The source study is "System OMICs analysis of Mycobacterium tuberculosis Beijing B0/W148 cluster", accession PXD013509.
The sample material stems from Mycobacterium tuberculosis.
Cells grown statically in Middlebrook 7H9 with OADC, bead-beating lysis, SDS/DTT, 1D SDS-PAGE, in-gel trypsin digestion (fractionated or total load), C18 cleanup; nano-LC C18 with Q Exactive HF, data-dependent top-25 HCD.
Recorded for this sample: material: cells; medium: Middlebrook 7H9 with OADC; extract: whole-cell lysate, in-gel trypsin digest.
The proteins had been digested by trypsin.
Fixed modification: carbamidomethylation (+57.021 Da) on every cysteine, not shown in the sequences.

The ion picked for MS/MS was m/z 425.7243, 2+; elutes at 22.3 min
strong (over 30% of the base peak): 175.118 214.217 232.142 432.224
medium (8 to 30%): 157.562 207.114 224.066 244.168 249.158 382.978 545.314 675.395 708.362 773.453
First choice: AAYLAEGR (99%)
Precursor mass error: -0.5 ppm
Explained intensity: 38%
Bonds covered: 5 of 7
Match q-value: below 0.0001
From protein: Glutamate--tRNA ligase (gltX, P9WFV9)
Organism: Mycobacterium tuberculosis
Order not fixed by the main ion series: A5-E6
Identified fragments: y(1) = 175.12 | y(2) = 232.14 | y(4) = 432.22 | y(5) = 545.31 | y(6) = 708.36